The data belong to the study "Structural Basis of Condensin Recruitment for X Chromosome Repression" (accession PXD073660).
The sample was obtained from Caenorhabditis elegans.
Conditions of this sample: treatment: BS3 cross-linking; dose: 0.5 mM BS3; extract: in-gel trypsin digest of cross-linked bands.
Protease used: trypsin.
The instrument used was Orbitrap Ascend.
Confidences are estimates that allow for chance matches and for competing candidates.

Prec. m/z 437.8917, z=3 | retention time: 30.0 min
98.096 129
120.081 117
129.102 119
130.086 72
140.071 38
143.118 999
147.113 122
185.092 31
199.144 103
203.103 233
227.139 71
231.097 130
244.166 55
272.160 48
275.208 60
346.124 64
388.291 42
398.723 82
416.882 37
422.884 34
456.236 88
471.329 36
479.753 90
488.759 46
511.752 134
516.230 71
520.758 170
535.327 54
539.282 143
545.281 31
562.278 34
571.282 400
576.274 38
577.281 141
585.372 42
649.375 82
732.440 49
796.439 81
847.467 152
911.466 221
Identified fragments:
- 120.081: imm. F
- 129.102: y1-H2O
- 130.086: y1-NH3
- 143.118: a1
- 147.113: y1
- 203.103: internal-TE-CO
- 231.097: internal-TE
- 244.166: a2
- 272.160: b2
- 275.208: y2
- 346.124: internal-TED
- 388.291: y3
- 398.723: y6(2+)
- 456.236: y7(2+)
- 471.329: y4-CH4SO
- 488.759: y8-CH4SO(2+)
- 511.752: y8-H2O(2+)
- 516.230: b4
- 520.758: y8(2+)
- 535.327: y4
- 539.282: y9-CH4SO(2+)
- 562.278: y9-H2O(2+)
- 571.282: y9(2+)
- 585.372: y5-CH4SO
- 649.375: y5
- 732.440: y6-CH4SO
- 796.439: y6
- 847.467: y7-CH4SO
- 911.466: y7
Call: [Carbamidomethyl]-ITEDFNM[Oxidation]LKK (probable, 85%)
Modified residues: carbamidomethylation on the N-terminus and oxidation on M7; Molecular formula: C57H94N14O19S; Monoisotopic mass: 1310.6540 Da; Explained intensity: 84%; Backbone bonds with an ion: 9 of 9; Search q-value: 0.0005; Source protein: Mitotic chromosome and X-chromosome-associated protein mix-1 (mix-1, Q09591); Location: 1023-1032; Taxon: Caenorhabditis elegans; Measured neutral mass: 1310.653 Da